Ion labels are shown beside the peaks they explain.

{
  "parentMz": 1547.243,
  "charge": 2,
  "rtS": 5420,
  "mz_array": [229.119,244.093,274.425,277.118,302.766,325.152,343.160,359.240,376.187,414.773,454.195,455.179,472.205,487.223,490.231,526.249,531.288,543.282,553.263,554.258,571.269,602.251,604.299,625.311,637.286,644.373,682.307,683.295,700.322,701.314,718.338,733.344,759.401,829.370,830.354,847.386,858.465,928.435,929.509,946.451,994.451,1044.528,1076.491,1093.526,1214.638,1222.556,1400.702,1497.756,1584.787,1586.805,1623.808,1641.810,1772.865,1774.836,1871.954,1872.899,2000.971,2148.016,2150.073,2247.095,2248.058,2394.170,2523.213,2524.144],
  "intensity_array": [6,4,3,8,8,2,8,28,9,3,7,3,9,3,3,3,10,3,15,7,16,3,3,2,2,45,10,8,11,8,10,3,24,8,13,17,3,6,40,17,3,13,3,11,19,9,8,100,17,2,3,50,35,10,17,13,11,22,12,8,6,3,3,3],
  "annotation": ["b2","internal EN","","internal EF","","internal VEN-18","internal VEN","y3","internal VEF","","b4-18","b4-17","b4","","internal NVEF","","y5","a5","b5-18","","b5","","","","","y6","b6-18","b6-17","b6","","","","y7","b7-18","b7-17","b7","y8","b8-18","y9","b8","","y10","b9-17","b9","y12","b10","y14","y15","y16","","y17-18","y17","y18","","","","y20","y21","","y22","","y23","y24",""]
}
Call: EVENVEFVFEVMGSPGEGIDAVDLGDALR [90%]; EVNEVEFVFEVMGSPGEGIDAVDLGDALR [10%]
Two adjacent residues could be the other way round.
Modifications: none | Chemical formula: C135H209N33O48S | Intensity explained: 84% | Stretches of unproven order: E1-V2, E3-N4, G16-E17, G18-I19, G25-D26, A27-R29

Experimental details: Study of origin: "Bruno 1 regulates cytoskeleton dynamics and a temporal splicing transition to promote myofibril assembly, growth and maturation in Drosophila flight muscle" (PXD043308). Species: Drosophila melanogaster. Sample details: material: flight muscle. Cleaved with trypsin. Precursors were fragmented using HCD; instrument: Q Exactive HF.